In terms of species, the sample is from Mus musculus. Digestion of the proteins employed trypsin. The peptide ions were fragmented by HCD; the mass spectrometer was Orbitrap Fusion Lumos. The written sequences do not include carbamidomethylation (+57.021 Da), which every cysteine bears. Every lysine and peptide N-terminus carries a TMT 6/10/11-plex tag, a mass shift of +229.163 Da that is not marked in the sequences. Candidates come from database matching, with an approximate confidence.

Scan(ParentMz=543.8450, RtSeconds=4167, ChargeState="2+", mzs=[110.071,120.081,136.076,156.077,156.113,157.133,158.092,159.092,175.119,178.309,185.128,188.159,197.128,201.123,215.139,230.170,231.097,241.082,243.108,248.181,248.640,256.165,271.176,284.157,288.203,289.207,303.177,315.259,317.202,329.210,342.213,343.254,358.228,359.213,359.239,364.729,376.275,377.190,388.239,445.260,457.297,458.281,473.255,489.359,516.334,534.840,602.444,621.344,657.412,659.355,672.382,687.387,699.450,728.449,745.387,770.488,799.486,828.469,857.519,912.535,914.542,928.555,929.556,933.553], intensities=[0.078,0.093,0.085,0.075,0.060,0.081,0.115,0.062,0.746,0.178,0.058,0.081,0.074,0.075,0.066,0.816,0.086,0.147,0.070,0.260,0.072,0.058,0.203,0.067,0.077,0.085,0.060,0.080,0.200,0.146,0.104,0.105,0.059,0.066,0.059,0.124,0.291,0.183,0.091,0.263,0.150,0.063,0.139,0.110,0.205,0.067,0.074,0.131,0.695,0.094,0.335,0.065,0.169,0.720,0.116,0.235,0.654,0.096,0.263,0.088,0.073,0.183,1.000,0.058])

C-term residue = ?
Arginine, i.e. R.

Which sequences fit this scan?
SAGVLAALR (99%)

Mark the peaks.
{"y1-NH3": 158.092, "y1": 175.119, "tag ion": 230.170, "LAA internal": 256.165, "y2-NH3": 271.176, "y2": 288.203, "a1": 289.207, "b1": 317.202, "y3-NH3": 342.213, "y3": 359.239, "b2": 388.239, "b3": 445.260, "p-H2O^2": 534.840, "b5": 657.412, "y7": 699.450, "b6": 728.449, "y8": 770.488, "b7": 799.486}

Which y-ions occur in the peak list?
y1, y2, y3, y7 and y8.